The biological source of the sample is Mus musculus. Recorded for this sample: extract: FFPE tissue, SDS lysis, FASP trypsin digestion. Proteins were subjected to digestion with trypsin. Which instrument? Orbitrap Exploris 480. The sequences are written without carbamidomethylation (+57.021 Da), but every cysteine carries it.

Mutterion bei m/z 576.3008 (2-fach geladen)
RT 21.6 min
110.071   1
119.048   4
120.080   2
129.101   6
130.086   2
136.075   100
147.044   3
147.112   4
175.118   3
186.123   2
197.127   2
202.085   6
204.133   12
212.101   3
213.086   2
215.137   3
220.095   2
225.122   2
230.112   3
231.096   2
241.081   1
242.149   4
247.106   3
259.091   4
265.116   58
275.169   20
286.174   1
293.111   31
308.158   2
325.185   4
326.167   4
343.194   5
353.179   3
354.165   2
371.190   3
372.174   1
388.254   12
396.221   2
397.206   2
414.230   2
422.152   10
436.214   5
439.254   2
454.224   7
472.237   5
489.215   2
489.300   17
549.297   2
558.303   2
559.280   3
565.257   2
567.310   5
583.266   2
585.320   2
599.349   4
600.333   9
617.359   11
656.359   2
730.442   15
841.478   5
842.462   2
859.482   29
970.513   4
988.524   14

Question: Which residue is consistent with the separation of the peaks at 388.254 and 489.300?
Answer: The separation is 101.046, consistent with threonine (T) at residue mass 101.048.

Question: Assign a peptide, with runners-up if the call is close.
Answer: YEELQTLAGK (0.99)

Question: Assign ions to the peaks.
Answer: 129.10 y1-18 | 130.09 y1-17 | 136.08 imm Y | 147.11 y1 | 186.12 y2-18 | 197.13 int TL-18 | 204.13 y2 | 212.10 int QT-18 | 215.14 int TL | 230.11 int QT | 231.10 int EE-28 | 241.08 int EE-18 | 242.15 int LQ | 259.09 int EE | 265.12 a2 | 275.17 y3 | 286.17 int TLA | 293.11 b2 | 325.19 int LQT-18 | 343.19 int LQT | 353.18 int ELQ-18 | 354.17 int EEL-18 | 371.19 int ELQ | 372.17 int EEL | 388.25 y4 | 414.23 int QTLA | 422.15 b3 | 472.24 int ELQT | 489.30 y5 | 599.35 y6-18 | 600.33 y6-17 | 617.36 y6 | 730.44 y7 | 841.48 y8-18 | 842.46 y8-17 | 859.48 y8 | 970.51 y9-18 | 988.52 y9

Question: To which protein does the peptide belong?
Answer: Keratin, type II cytoskeletal 8 (Krt8, P11679), residues 292 to 301.

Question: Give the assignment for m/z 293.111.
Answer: m/z 293.111, ion b2, the first 2 residues (YE), charge 1+.

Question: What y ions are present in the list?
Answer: y1, y2, y3, y4, y5, y6, y7, y8 and y9.

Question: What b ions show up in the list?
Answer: b2 and b3.